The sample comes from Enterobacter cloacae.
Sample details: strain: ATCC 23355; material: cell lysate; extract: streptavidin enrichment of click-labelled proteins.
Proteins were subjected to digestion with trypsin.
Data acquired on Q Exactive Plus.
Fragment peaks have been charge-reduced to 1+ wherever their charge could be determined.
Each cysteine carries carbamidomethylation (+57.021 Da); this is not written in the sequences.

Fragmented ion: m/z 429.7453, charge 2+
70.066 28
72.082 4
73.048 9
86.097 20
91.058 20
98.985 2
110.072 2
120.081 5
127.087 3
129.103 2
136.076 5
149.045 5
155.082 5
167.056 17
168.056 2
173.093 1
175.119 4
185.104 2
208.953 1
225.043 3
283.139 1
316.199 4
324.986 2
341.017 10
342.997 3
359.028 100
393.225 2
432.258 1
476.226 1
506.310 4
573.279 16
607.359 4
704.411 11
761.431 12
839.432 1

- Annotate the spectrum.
  70.066  immonium P
86.097  immonium L/I
761.431  y7
704.411  y6
120.081  immonium F
155.082  b2
607.359  y5
175.119  y1
506.310  y4
127.087  a2
393.225  y3

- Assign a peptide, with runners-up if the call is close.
  PGPTLAFR, firm

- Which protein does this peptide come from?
  M20 family metallo-hydrolase (P3S46_24935, A0AAW6NYG8), residues 107 to 114; it is shared, with other genes numbering 10.